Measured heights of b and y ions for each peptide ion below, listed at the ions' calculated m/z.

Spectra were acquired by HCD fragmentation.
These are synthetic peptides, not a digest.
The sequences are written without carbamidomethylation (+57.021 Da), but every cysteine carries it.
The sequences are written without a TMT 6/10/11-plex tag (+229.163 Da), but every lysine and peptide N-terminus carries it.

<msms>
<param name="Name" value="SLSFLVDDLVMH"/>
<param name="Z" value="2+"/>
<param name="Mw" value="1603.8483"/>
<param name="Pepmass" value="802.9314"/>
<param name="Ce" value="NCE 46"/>
<masses>1449.786 1106.593 991.566 876.539 777.471 664.387 517.318 430.286 317.202 287.117 156.077</masses>
<heights>3 18 7 7 33 50 38 16 22 15 100</heights>
<annotation>"b11" "b8" "b7" "b6" "b5" "b4" "b3" "b2" "b1" "y2" "y1"</annotation>
</msms>

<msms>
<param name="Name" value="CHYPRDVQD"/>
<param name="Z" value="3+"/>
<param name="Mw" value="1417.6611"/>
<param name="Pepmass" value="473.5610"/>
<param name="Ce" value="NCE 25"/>
<masses>892.416 729.353 643.319 579.290 529.756 527.260 365.180 345.665 264.134 262.103 134.045</masses>
<heights>12 75 76 49 35 100 6 39 35 6 29</heights>
<annotation>"y7" "y6" "b8 2+" "b7 2+" "b6 2+" "b2" "y6 2+" "b3 2+" "b2 2+" "y2" "y1"</annotation>
</msms>

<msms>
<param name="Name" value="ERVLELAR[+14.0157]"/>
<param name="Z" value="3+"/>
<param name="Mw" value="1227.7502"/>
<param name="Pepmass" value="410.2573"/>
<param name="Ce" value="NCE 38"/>
<masses>969.593 856.509 714.451 615.382 520.819 515.314 502.298 485.300 435.780 428.758 373.256 364.237 359.213 308.195 307.695 260.172 258.161 189.135 187.132</masses>
<heights>1 6 19 46 11 2 87 25 19 69 72 9 24 2 5 35 57 100 3</heights>
<annotation>"b6" "b5" "y6" "y5" "b7 2+" "b2" "y4" "b6 2+" "y7 2+" "b5 2+" "y3" "b4 2+" "b1" "y5 2+" "b3 2+" "y2" "b2 2+" "y1" "y3 2+"</annotation>
</msms>

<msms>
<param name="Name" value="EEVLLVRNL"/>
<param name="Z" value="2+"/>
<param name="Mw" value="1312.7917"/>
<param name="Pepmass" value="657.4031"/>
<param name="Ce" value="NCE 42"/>
<masses>955.594 912.560 826.551 813.492 727.482 700.408 614.398 591.856 587.324 534.834 501.314 488.255 402.246 359.213 246.145 132.102</masses>
<heights>10 10 11 47 8 100 11 6 85 19 11 60 10 36 8 3</heights>
<annotation>"y8" "b6" "y7" "b5" "y6" "b4" "y5" "b8 2+" "b3" "b7 2+" "y4" "b2" "y3" "b1" "y2" "y1"</annotation>
</msms>

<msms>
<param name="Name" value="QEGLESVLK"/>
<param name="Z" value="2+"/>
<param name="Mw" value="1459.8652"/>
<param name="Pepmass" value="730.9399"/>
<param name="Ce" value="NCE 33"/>
<masses>1103.651 1085.604 974.608 972.520 873.452 804.503 786.419 675.460 657.377 588.428 544.293 489.360 487.271 376.276 358.229</masses>
<heights>72 52 74 53 41 54 64 84 16 16 17 59 80 100 70</heights>
<annotation>"y8" "b8" "y7" "b7" "b6" "y5" "b5" "y4" "b4" "y3" "b3" "y2" "b2" "y1" "b1"</annotation>
</msms>

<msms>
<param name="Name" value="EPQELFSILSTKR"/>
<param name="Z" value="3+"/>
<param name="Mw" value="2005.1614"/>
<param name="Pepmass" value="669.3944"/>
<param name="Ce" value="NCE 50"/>
<masses>1474.799 1422.852 1293.809 1180.725 1060.551 1033.657 946.625 833.541 826.451 720.457 713.367 647.408 633.424 584.324 532.377 517.332 473.816 456.266 417.274 360.732 359.213 266.692 175.119</masses>
<heights>1 3 3 8 3 10 5 11 23 10 78 2 4 49 5 2 1 16 2 2 100 1 45</heights>
<annotation>"b11" "y10" "y9" "y8" "b7" "y7" "y6" "y5" "b5" "y4" "b4" "y9 2+" "y3" "b3" "y2" "y7 2+" "y6 2+" "b2" "y5 2+" "y4 2+" "b1" "y2 2+" "y1"</annotation>
</msms>

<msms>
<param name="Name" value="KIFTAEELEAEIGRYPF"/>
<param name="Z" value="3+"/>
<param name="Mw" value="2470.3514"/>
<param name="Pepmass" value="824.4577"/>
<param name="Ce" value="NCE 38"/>
<masses>1771.854 1624.785 1523.738 1452.701 1390.835 1323.658 1277.751 1194.615 1148.708 1105.117 1081.531 1023.585 1019.665 952.489 948.628 945.535 881.452 860.482 847.581 795.961 760.442 752.409 700.512 695.921 639.379 587.428 582.303 574.858 510.336 474.818 426.202 424.294 350.760 294.218 263.139 166.086</masses>
<heights>2 3 3 3 2 7 9 15 7 2 20 2 4 31 4 3 14 11 6 16 38 28 7 30 100 16 5 74 34 37 7 36 24 18 34 2</heights>
<annotation>"y15" "y14" "y13" "y12" "b8" "y11" "b7" "y10" "b6" "b15 2+" "y9" "b14 2+" "b5" "y8" "b4" "b13 2+" "y7" "b11 2+" "b3" "b10 2+" "b9 2+" "y6" "b2" "b8 2+" "b7 2+" "b1" "y4" "b6 2+" "b5 2+" "b4 2+" "y3" "b3 2+" "b2 2+" "b1 2+" "y2" "y1"</annotation>
</msms>